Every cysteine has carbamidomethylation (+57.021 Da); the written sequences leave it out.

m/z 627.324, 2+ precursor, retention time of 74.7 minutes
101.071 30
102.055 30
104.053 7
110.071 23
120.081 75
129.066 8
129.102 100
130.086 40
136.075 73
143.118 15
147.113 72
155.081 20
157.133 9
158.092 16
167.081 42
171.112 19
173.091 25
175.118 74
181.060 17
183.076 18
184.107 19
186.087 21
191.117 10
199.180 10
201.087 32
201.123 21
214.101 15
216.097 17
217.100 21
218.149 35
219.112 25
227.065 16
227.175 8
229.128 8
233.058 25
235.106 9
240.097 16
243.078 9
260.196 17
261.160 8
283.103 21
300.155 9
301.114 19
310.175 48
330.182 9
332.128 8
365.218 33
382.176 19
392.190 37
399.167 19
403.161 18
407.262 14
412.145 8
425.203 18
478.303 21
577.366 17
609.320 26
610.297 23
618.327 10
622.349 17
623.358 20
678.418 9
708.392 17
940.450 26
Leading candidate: QDGQFTVLFAK 99%
Modifications: none; Molecular formula: C58H88N14O17; Calculated monoisotopic mass: 1252.6452 Da; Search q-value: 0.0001; Precursor neutral mass: 1252.633 Da
Matched peaks: 147.113 = y1 +K, 218.149 = y2 +A, 365.218 = y3 +F, 478.303 = y4 +L, 577.366 = y5 +V, 678.418 = y6 +T, 301.114 = b3 +QDG, 129.102 = y1-H2O, 130.086 = y1-NH3, 201.123 = y2-NH3, 227.065 = b2-NH3, 283.103 = b3-H2O, 412.145 = b4-NH3, 101.071 = a1, 216.097 = a2, 618.327 = prec-H2O++, 120.081 = Imm-F

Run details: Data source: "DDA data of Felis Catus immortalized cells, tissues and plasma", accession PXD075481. The biological source of the sample is Felis catus. Experimental condition: material: brain tissue; health: healthy. Enzyme: trypsin. Fragmentation was carried out by HCD, with Q Exactive HF as the instrument.